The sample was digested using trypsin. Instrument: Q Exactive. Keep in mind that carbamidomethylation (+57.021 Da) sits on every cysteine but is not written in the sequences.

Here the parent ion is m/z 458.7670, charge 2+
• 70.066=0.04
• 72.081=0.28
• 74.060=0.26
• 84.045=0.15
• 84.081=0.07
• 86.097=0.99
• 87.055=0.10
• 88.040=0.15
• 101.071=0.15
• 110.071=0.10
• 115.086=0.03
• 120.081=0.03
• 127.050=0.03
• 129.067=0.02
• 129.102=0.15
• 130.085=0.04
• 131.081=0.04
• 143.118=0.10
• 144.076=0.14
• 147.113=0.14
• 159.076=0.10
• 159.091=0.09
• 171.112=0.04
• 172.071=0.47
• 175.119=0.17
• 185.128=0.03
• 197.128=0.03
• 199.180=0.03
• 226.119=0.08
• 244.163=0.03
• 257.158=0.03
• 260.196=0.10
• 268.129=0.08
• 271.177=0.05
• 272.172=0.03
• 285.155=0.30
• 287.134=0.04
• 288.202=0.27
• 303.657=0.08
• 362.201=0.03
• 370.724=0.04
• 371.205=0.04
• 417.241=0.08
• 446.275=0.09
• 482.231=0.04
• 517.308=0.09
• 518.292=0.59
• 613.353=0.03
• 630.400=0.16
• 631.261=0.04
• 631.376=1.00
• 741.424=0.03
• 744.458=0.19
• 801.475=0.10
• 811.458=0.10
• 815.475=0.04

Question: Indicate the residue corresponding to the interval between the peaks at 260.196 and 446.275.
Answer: The spacing comes out at 186.079. That corresponds to tryptophan (W), residue mass 186.079.

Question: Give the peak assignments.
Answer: y1+ = 147.113, y2+ = 260.196, y3+ = 446.275, y4+ = 517.308, y5+ = 630.400, y7+ = 815.475, b2+ = 159.076, b3+ = 287.134, y1-H2O+ = 129.102, y1-NH3+ = 130.085, y6-NH3+ = 741.424, a1+ = 74.060, a2+ = 131.081, internal LAW = 371.205, imm(Q-NH3) = 84.045, imm(K-NH3) = 84.081, imm(L/I) = 86.097, imm(Q) = 101.071, imm(W) = 159.091

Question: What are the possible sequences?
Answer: TGQLAWLK 0.98
Apparently also in the isolation window: NGLLTELR, charge 2, m/z 458.27; its peaks: b2+ = 172.071, y1+ = 175.119, b3+ = 285.155, y2+ = 288.202, y4+ = 518.292, y5+ = 631.376, y6+ = 744.458, y7+ = 801.475